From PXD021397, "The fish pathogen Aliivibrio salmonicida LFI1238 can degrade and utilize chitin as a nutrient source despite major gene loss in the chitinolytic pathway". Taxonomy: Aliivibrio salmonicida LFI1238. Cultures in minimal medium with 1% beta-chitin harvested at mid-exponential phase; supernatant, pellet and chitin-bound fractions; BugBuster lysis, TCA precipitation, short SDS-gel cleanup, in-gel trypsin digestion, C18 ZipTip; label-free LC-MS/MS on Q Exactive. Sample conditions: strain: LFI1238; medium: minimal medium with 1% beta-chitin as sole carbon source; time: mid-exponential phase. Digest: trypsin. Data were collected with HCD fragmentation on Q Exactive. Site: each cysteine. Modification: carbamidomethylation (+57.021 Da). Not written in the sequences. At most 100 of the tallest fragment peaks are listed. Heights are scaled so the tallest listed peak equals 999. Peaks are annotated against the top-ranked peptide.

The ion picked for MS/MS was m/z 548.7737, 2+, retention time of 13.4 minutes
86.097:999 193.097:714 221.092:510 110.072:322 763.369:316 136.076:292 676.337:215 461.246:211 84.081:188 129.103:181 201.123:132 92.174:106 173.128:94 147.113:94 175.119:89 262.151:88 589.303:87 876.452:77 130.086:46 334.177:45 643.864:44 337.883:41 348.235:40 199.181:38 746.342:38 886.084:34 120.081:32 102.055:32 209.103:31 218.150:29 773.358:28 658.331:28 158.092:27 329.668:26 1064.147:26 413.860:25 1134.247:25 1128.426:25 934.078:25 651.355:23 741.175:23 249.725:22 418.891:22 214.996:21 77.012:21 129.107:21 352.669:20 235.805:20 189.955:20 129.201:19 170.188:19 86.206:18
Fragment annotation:
  86.10 immonium L/I
  136.08 immonium Y
  158.09 y1-NH3
  173.13 internal-LS-CO
  175.12 y1
  193.10 a2
  201.12 internal-LS
  221.09 b2
  262.15 y2
  329.67 y6-H2O^2+
  334.18 b3
  461.25 y4
  589.30 y5
  658.33 y6-H2O
  676.34 y6
  746.34 y7-NH3
  763.37 y7
  876.45 y8
Proposed peptide: GYLSSQAQSR
Reliability: confident, 99%
Other possibilities: none in contention
Modified residues: none
Monoisotopic mass: 1095.5309 Da
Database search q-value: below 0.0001
Taxon: Aliivibrio salmonicida
Order not fixed by the main ion series: G1-Y2, A7-Q8